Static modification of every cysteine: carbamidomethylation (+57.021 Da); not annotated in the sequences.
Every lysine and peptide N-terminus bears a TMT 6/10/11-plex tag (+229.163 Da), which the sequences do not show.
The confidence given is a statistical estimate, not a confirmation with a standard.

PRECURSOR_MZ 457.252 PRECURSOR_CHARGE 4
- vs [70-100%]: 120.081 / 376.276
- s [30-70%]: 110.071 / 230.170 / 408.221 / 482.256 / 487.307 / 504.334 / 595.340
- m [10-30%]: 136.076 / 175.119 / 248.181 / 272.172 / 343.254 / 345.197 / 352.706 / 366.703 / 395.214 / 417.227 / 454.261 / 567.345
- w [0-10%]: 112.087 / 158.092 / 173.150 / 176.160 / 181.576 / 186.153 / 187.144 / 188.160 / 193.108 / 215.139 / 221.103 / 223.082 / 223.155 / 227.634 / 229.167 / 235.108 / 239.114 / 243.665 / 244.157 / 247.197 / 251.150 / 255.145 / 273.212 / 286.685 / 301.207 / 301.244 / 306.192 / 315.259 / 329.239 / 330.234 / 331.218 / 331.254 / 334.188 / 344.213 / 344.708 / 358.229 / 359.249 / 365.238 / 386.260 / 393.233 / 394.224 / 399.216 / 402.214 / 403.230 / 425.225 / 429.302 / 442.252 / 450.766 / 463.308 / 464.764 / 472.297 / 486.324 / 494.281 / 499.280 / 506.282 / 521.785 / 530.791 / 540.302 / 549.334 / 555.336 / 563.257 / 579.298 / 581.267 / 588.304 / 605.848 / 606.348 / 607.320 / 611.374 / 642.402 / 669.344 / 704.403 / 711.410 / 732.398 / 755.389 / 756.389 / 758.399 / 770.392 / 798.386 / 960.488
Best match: DHLHTLNDFQK
Match confidence: firm
Chemical formula: C76[13C]8H130N20[15N]2O23
Matched intensity: 65%
Backbone bonds with an ion: 9 of 10
Measured neutral mass: 1824.979 Da
Fragment annotation: imm F 120.081, y1 376.276, intact tag 230.170, b2 482.256, b3 595.340, imm H 110.071, b5-H2O^2 408.221, y2-NH3 487.307, y2 504.334, b1 345.197, b4^2 366.703, a3 567.345, b5^2 417.227, a2 454.261, internal TL-CO 187.144, internal HT 239.114, b8^2 588.304, b8-H2O^2 579.298, internal HT-H2O 221.103, b4 732.398, internal TL 215.139, internal HL 251.150, b7-H2O^2 521.785, y2-NH3^2 244.157, a4 704.403, b7^2 530.791, y2-H2O 486.324, b6-H2O^2 464.764, internal HL-CO 223.155, y1-NH3 359.249

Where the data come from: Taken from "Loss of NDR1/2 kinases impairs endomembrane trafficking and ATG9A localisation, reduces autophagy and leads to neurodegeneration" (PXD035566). The sample material stems from Mus musculus. Peptides were generated by digestion with trypsin. Note that the data were acquired on Orbitrap Eclipse with HCD fragmentation.